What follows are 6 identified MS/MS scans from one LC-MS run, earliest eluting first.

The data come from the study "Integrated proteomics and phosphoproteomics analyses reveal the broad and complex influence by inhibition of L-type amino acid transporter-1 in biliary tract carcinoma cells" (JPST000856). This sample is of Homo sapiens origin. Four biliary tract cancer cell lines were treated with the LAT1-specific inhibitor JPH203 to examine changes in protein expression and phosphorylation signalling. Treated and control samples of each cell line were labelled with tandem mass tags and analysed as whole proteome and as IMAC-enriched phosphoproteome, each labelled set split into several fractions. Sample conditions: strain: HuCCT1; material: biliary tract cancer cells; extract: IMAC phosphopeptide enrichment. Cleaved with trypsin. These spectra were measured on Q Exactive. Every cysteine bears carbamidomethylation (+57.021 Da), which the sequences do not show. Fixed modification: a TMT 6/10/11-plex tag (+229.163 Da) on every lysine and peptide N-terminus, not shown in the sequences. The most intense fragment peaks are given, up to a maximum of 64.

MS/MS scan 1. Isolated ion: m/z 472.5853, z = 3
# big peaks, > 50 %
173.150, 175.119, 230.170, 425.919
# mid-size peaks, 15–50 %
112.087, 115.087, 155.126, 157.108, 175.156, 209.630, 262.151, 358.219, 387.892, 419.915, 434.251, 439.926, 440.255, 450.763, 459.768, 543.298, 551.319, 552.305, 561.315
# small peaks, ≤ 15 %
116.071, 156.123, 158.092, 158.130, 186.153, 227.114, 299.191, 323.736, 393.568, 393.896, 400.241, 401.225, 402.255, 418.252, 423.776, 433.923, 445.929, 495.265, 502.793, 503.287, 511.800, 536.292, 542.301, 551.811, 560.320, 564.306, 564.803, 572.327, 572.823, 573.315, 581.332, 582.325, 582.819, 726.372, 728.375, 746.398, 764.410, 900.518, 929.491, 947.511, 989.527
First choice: S[+79.9663]KEDSRR
Estimated confidence: 90%
Next best: nothing close
Peak assignments: R-17 immonium 112.087, y1-18 157.108, y1-17 158.092, y1 175.119, y3^2+ 209.630, intact tag 230.170, y3-18 400.241, y3-17 401.225, y3 418.252, parent-98^3+ 439.926, b4-98^2+ 450.763, b6-98^2+ 572.327, b4-98 900.518

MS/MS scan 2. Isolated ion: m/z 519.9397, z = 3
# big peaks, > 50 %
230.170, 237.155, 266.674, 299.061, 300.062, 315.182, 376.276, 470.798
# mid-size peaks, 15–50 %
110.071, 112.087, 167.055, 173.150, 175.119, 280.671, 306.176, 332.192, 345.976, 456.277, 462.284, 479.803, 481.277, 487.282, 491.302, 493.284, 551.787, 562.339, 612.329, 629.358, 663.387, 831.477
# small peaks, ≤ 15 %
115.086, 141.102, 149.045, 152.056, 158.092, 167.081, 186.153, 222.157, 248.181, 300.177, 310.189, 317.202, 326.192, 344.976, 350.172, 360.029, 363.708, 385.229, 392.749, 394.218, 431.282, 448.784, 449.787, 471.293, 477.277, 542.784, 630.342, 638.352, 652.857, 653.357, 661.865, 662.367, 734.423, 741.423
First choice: SRSS[+79.9663]PATADK
Estimated confidence: 95%
Next best: nothing close
Peak assignments: R-17 immonium 112.087, intact tag 230.170, b2^2+ 237.155, b3^2+ 280.671, b4-98^2+ 315.182, b1 317.202, b5-98^2+ 363.708, y1 376.276, b2-17 456.277, parent-98^3+ 487.282, y2 491.302, b9-98^2+ 542.784, y3 562.339, b4-98 629.358, y4 663.387, y5 734.423, y6 831.477

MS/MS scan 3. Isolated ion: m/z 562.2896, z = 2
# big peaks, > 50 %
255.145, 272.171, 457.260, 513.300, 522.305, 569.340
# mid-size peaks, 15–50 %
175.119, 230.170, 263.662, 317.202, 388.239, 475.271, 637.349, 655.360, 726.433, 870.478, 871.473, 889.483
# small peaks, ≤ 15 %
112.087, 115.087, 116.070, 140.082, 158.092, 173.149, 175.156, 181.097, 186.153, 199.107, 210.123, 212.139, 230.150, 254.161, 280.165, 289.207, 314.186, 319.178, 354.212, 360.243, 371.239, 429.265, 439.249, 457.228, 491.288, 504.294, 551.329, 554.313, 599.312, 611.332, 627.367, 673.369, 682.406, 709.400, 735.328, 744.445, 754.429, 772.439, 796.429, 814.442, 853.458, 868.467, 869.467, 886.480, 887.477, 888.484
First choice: SAS[+79.9663]PTVPR
Estimated confidence: 99%
Next best: nothing close
Peak assignments: R-17 immonium 112.087, y1-17 158.092, y1 175.119, internal PT-18 181.097, internal PT 199.107, intact tag 230.170, y2-18 254.161, y2-17 255.145, y2 272.171, a1 289.207, b1 317.202, y3-17 354.212, a2 360.243, y3 371.239, b2 388.239, b3-98 457.260, parent-98^2+ 513.300, y5-18 551.329, b4-98 554.313, y5 569.340, b5-98 655.360, y7-98 709.400, b5-18 735.328, b6-98 754.429

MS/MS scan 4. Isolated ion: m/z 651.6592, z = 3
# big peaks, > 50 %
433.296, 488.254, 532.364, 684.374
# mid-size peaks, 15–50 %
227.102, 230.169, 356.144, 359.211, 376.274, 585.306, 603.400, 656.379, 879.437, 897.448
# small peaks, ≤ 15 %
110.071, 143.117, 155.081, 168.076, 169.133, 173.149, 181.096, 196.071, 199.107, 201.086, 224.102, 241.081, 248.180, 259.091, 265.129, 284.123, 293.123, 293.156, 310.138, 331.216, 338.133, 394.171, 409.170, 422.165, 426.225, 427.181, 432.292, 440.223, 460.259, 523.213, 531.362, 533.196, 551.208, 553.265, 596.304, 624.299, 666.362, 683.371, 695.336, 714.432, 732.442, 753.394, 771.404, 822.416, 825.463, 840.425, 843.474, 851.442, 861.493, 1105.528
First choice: EEPVSS[+79.9663]GPEEAVGK
Estimated confidence: 95%
Next best: nothing close
Peak assignments: internal GP 155.081, internal EP-28 199.107, internal EA 201.086, internal EP 227.102, intact tag 230.169, internal EE-18 241.081, internal EE 259.091, internal GPE 284.123, a1 331.216, internal PEE-18 338.133, internal PEE 356.144, b1 359.211, y1 376.274, internal PEEA 427.181, y2 433.296, a2 460.259, b2 488.254, y3 532.364, b3 585.306, y4 603.400, a4 656.379, b4-18 666.362, b4 684.374, y5-18 714.432, y5 732.442, b5-18 753.394, b5 771.404, b6-98 840.425, y6-18 843.474, y6 861.493, b7-98 897.448

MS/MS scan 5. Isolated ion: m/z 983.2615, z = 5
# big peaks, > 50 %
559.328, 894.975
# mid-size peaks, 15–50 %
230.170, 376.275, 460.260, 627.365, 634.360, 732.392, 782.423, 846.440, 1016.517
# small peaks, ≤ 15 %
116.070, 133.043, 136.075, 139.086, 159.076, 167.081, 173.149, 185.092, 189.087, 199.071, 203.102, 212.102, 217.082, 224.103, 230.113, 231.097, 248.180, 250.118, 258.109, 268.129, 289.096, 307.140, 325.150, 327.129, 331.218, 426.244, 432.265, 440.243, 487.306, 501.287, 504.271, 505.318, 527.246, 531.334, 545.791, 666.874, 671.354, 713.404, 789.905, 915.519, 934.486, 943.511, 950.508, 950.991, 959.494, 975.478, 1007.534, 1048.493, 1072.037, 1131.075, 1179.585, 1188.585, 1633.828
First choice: TEVPGS[+79.9663]PAGTEGNCQEATGPSTVDTQNEPLDMKEPDEEK
Estimated confidence: 99%
Next best: nothing close
Peak assignments: C(cam) immonium 133.043, internal GT 159.076, internal PS-18 167.081, internal PS 185.092, internal ST 189.087, internal DT-18 199.071, internal TE-28 203.102, internal TQ-18 212.102, internal DT 217.082, internal TQ 230.113, intact tag 230.170, internal TE 231.097, internal QE 258.109, internal CQ 289.096, b1 331.218, y1 376.275, a2 432.265, b2 460.260, y2-18 487.306, y2 505.318, a3 531.334, b3 559.328, y3 634.360, y7^2+ 666.874, b5 713.404, y8^2+ 732.392, b6-98 782.423, y9^2+ 789.905, y5 846.440, y11^2+ 894.975, internal PLDMKE 943.511, b8-98 950.508, y12-17^2+ 950.991, y12^2+ 959.494, y6 975.478, b9-98 1007.534, y13^2+ 1016.517, b8 1048.493, y14-17^2+ 1072.037, y15^2+ 1131.075, y16-18^2+ 1179.585, y16^2+ 1188.585

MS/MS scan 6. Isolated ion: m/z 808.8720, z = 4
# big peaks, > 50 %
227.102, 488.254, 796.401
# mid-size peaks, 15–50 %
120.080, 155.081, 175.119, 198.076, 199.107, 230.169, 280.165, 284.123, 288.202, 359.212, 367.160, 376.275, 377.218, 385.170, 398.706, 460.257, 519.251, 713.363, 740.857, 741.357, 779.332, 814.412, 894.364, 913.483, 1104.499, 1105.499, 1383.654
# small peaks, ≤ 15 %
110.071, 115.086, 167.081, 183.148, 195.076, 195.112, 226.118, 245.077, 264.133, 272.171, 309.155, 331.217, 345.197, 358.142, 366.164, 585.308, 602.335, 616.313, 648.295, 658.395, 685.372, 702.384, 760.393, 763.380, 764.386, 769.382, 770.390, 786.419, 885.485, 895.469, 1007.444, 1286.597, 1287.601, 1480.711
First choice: EEPQTVPEMPGETPPLS[+79.9663]PIDMESQER
Estimated confidence: 99%
Next best: nothing close
Peak assignments: internal PG 155.081, y1 175.119, internal PP 195.112, internal TP 199.107, internal PQ 226.118, internal EP 227.102, intact tag 230.169, internal PGE 284.123, a1 331.217, internal PEM 358.142, b1 359.212, internal PGET 385.170, a2 460.257, b2 488.254, y4 519.251, b3 585.308, y5 648.295, a4 685.372, b4 713.363, y13-98^2+ 740.857, y13-98^2+ isotope 741.357, y6 779.332, a5 786.419, b5-18 796.401, b5 814.412, a6 885.485, y7 894.364, b6-18 895.469, b6 913.483, y8 1007.444, y9 1104.499, y9 isotope 1105.499, y11-98 1286.597, y11-98 isotope 1287.601, y12-98 1383.654, y13-98 1480.711